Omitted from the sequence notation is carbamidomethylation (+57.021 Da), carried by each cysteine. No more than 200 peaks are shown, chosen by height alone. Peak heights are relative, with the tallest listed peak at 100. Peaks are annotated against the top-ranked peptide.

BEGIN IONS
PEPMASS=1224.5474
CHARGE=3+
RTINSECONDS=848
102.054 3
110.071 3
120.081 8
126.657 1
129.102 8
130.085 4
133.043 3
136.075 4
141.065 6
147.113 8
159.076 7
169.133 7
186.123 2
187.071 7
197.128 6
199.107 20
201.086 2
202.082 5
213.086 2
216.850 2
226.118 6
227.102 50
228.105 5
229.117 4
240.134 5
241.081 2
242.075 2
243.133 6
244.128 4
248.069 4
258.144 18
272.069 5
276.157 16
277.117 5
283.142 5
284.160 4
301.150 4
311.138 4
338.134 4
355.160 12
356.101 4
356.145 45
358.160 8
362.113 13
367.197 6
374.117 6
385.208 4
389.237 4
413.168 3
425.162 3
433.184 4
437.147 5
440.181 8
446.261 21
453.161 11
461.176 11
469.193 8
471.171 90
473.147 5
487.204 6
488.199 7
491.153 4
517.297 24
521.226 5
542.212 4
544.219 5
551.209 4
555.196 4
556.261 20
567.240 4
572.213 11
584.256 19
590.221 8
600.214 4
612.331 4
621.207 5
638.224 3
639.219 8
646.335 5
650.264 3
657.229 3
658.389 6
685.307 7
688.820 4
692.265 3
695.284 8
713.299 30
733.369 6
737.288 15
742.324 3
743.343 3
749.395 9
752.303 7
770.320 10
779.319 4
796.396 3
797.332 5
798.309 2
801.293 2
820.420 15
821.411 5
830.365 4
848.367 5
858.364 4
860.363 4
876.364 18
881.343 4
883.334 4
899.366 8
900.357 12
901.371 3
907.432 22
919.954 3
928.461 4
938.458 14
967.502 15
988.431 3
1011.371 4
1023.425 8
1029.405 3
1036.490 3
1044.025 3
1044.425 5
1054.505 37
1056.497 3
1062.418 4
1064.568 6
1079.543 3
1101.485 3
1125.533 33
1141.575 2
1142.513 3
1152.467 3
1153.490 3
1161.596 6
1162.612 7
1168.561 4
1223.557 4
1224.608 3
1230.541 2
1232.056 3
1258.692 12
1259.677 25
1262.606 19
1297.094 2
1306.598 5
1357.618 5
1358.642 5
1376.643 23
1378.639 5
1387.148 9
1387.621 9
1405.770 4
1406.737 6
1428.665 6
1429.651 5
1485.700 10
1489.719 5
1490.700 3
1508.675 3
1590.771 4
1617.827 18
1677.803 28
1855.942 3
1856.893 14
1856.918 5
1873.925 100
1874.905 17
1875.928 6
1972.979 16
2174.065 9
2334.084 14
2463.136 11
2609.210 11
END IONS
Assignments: [(147.113, "y1 +K"), (276.157, "y2 +E"), (389.237, "y3 +I"), (446.261, "y4 +G"), (517.297, "y5 +A"), (646.335, "y6 +E"), (733.369, "y7 +S"), (367.197, "y7^2"), (907.432, "y9 +SS"), (1054.505, "y10 +F"), (1125.533, "y11 +A"), (1262.606, "y12 +H"), (1376.643, "y13 +N"), (688.820, "y13^2"), (1489.719, "y14 +I"), (1590.771, "y15 +T"), (1677.803, "y16 +S"), (1873.925, "y18 +PV"), (1972.979, "y19 +V"), (1044.025, "y20^2 +N"), (2174.065, "y21 +S"), (2334.084, "y22 +C"), (2463.136, "y23 +E"), (1232.056, "y23^2"), (1387.148, "y25^2 +YF"), (187.071, "b2 +GE"), (413.168, "b4 +PE"), (542.212, "b5 +E"), (657.229, "b6 +D"), (770.320, "b7 +L"), (899.366, "b8 +E"), (1062.418, "b9 +Y"), (129.102, "y1-H2O"), (130.085, "y1-NH3"), (258.144, "y2-H2O"), (1036.490, "y10-H2O"), (1358.642, "y13-H2O"), (1855.942, "y18-H2O"), (1856.893, "y18-NH3"), (928.461, "y18-H2O^2"), (1297.094, "y24-NH3^2"), (1378.639, "y25-NH3^2"), (639.219, "b6-H2O"), (752.303, "b7-H2O"), (881.343, "b8-H2O"), (1044.425, "b9-H2O"), (159.076, "a2"), (742.324, "a7"), (169.133, "int. VP-CO"), (197.128, "int. VP"), (199.107, "int. EP-CO"), (201.086, "int. EA"), (202.082, "int. SN"), (227.102, "int. EP"), (229.117, "int. DL"), (243.133, "int. LE"), (248.069, "int. CS"), (277.117, "int. FE"), (283.142, "int. YF-CO"), (284.160, "int. PVS"), (301.150, "int. SNV"), (311.138, "int. YF"), (338.134, "int. EPE-H2O"), (356.145, "int. EPE"), (358.160, "int. EDL"), (362.113, "int. CSN"), (374.117, "int. EED"), (385.208, "int. PVST"), (437.147, "int. FEC"), (440.181, "int. EYF"), (471.171, "int. PEED"), (487.204, "int. EEDL"), (491.153, "int. ECSN"), (521.226, "int. DLEY"), (584.256, "int. PEEDL"), (600.214, "int. YFEC"), (612.331, "int. PVSTIN"), (713.299, "int. PEEDLE"), (102.054, "immonium E"), (110.071, "immonium H"), (120.081, "immonium F"), (133.043, "immonium C(cam)"), (136.075, "immonium Y"), (228.105, "int. EP M+1")]
Best candidate: GEPEEDLEYFECSNVPVSTINHAFSSSEAGIEK, 0.99
PTMs: only the fixed ones
Elemental formula: C158H235N39O60S
Monoisotopic mass: 3670.6257 Da
Matched intensity: 63%
Bond coverage: 28 of 32
Neutral mass: 3670.620 Da

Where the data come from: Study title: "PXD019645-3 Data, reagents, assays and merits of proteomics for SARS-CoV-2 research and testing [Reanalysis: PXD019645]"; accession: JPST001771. Conditions of this sample: material: cells. The protease used was trypsin. Instrument = Orbitrap Fusion Lumos.